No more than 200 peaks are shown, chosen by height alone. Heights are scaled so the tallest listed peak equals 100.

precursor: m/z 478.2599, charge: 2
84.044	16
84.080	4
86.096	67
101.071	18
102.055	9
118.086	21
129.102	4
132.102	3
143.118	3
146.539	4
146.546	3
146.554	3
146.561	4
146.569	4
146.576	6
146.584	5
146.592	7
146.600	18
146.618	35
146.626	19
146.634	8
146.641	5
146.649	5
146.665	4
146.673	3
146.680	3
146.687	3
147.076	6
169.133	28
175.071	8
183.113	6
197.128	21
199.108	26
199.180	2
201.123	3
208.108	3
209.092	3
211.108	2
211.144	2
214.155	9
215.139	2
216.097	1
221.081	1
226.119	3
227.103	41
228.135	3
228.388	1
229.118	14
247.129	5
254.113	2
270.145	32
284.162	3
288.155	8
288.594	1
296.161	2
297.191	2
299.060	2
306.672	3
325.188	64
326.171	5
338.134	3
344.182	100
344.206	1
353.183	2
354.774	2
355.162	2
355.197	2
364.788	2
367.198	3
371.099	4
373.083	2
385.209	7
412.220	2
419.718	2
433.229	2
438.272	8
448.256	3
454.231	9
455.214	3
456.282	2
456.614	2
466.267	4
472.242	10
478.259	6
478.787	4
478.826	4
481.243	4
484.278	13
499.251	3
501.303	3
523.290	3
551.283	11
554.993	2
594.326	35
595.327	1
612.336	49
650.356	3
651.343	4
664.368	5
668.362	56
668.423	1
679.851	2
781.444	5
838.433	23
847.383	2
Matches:
* SSLPVQPEV (prob. 99%)
Modifications: none; Formula: C42H70N10O15; Intensity explained: 75%; Protein: Serine/arginine repetitive matrix protein 2 (SRRM2, Q9UQ35); Location: 2566-2574; Taxon: Homo sapiens; Measured neutral mass: 954.505 Da; Stretches of unproven order: none
Annotated peaks:
  84.044 E-H2O immonium
  86.096 L/I immonium
  101.071 Q immonium
  102.055 E immonium
  118.086 y1
  147.076 a2
  169.133 internal PV-CO
  175.071 b2
  183.113 internal SL-H2O
  197.128 internal PV
  199.108 internal PE-CO
  201.123 internal SL
  209.092 internal PE-H2O
  211.144 internal LP
  226.119 internal QP
  227.103 internal PE
  228.135 internal VQ
  229.118 y2-H2O
  247.129 y2
  270.145 b3-H2O
  288.155 b3
  325.188 internal PVQ
  326.171 y3-H2O
  344.182 y3
  355.162 internal QPE
  367.198 b4-H2O
  385.209 b4
  438.272 internal LPVQ
  454.231 y4-H2O
  455.214 y4-NH3
  456.282 a5
  466.267 b5-H2O
  472.242 y4
  478.259 p^2+
  484.278 b5
  551.283 internal PVQPE
  594.326 b6-H2O
  595.327 b6-H2O isotope
  612.336 b6
  650.356 y6-H2O
  668.362 y6
  781.444 y7
  838.433 b8

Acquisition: This one is from Homo sapiens. Experimental condition: run type: fraction series; strain: SK-N-MC expressing HLA-A*02:01; material: cells; health: Ewing sarcoma; treatment: untreated; extract: HLA class I peptides (bb7.2 immunoprecipitation); fraction: 6. The peptides went into the measurement without being digested by a protease. The mass spectrometer used for acquisition was Orbitrap Fusion.